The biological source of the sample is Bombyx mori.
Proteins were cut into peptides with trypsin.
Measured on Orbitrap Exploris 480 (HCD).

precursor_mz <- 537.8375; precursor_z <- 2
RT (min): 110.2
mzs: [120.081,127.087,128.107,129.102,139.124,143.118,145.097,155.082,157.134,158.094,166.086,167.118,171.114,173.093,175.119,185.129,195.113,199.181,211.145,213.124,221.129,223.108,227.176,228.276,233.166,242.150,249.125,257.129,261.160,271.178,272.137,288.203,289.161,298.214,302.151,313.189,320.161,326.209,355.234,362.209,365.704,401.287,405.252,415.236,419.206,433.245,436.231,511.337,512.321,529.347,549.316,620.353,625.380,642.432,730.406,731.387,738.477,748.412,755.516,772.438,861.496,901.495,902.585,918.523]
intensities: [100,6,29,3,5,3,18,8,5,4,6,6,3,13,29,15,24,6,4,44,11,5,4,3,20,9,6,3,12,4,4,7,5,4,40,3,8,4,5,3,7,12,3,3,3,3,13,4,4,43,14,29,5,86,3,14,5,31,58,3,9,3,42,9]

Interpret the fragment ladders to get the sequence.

In neutral form, the 2+ precursor at m/z 537.8375 has a mass of 1073.660 Da.

Take water plus a proton (19.018) as the start and read the y series from the C-terminus:
y1 175.119: +156.101 = R
y2 288.203: +113.084 = L/I
y3 401.287: +113.084 = L/I
y4 529.347: +128.060 = Q
y5 642.432: +113.085 = L/I
y6 755.516: +113.084 = L/I
y7 902.585: +147.069 = F
MH+ exceeds the last y ion by 172.08, corresponding to maybe A + T; order not shown

Stepping through the b ions from the N-terminus, beginning from a proton (1.007):
b2 173.093: +172.086 = maybe A + T; order not shown
b3 320.161: +147.068 = F
b4 433.245: +113.084 = L/I

Reading, N- to C-terminus: {172.086}FLLQLLR (unresolved stretches are given as masses). Read L as L or I.

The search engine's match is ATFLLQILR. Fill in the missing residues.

AT accounts for the 172.086 gap (calc. 172.085).
Calculated mass 1073.660 Da; observed 1073.660 Da.

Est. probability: 99%
Peaks accounted for:
175.119 y1
288.203 y2
401.287 y3
529.347 y4
642.432 y5
755.516 y6
902.585 y7
173.093 b2
320.161 b3
433.245 b4
158.094 y1-NH3
271.178 y2-NH3
511.337 y4-H2O
512.321 y4-NH3
155.082 b2-H2O
302.151 b3-H2O
415.236 b4-H2O
145.097 a2
405.252 a4
199.181 internal-LL-CO
221.129 internal-TF-CO
227.176 internal-LL
233.166 internal-FL-CO
242.150 internal-LQ
249.125 internal-TF
261.160 internal-FL
355.234 internal-LLQ
362.209 internal-TFL
120.081 imm. F